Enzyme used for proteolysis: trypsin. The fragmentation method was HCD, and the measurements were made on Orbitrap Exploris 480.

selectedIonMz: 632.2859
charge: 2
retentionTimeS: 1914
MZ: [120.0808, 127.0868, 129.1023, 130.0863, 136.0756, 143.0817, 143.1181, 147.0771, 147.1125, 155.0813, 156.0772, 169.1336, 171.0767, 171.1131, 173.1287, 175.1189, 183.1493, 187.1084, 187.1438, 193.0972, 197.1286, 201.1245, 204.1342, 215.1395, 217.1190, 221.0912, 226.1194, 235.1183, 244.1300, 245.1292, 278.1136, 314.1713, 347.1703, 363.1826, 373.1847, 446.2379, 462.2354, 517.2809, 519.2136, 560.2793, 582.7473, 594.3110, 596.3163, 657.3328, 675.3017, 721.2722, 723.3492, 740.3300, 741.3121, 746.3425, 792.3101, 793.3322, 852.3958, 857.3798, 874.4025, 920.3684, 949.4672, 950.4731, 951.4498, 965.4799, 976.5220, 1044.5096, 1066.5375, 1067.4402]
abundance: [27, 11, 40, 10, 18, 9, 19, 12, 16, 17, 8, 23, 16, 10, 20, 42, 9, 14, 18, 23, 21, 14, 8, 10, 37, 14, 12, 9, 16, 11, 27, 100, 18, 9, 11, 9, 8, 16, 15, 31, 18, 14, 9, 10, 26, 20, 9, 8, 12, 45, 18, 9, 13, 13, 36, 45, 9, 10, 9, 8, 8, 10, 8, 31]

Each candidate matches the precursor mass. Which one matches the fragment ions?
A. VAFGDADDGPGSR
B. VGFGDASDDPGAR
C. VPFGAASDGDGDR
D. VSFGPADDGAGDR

Option C.

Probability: 0.99
Annotated peaks: 120.08: Imm-F, 169.13: a2, 175.12: y1, 197.13: b2, 347.17: y3, 373.18: int(PFGA), 519.21: y5, 582.75: y12++, 721.27: y7, 792.31: y8, 920.37: y10, 1067.44: y11